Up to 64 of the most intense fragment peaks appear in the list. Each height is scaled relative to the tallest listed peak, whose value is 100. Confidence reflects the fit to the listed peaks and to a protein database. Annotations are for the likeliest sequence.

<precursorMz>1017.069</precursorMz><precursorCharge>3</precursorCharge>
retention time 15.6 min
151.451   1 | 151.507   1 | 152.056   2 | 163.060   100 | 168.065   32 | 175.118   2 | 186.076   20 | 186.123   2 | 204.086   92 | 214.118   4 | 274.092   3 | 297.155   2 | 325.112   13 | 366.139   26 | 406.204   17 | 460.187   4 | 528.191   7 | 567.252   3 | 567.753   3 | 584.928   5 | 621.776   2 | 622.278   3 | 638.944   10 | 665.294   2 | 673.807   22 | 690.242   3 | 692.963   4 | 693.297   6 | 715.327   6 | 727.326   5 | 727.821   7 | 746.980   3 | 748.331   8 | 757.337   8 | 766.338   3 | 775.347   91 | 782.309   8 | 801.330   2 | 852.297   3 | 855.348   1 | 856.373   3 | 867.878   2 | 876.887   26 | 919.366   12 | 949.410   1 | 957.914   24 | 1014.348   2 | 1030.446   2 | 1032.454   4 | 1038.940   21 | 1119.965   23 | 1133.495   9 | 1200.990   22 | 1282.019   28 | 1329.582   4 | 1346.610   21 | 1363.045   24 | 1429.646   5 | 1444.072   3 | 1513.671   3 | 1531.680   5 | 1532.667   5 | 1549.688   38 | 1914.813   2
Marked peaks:
- y1 +R, 175.118
- y4 +GSS, 406.204
- y6 +TD, 622.278
- y7 +C(cam), 782.309
- y8 +H, 919.366
- y8^2+, 460.187
- y9 +L, 1032.454
- y10 +T, 1133.495
- y10^2+, 567.252
- b2 +NV, 214.118
- b3-18, 297.155
- a2, 186.123
- oxonium HexNAc-2H2O, 168.065
- oxonium HexNAc-H2O, 186.076
- oxonium HexNAc, 204.086
- oxonium HexHexNAc, 366.139
- oxonium Hex2HexNAc, 528.191
- Y2^3+, 584.928
- Y3^3+, 638.944
- Y0^2+, 673.807
- Y4^3+, 692.963
- Y5^3+, 746.980
- Y1^2+, 775.347
- Y2^2+, 876.887
- Y3^2+, 957.914
- Y4^2+, 1038.940
- Y5^2+, 1119.965
- Y0, 1346.610
- Y1, 1549.688
- Y3, 1914.813
- y10^2+ 13C, 567.753
- Y4^3+ 13C, 693.297
Sequence: N(HexNAc2Hex8)VTLHC(cam)TDGSSR
P(correct): 90%
Modifications: an N-glycan of composition HexNAc2Hex8 on N1 and carbamidomethylation on C6
Chemical formula: C116H193N21O71S
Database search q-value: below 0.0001
Residues the ladder does not order: N1-V2, T7-D8, G9-S11

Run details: Proteins were subjected to digestion with trypsin. Note that fragmentation was by HCD.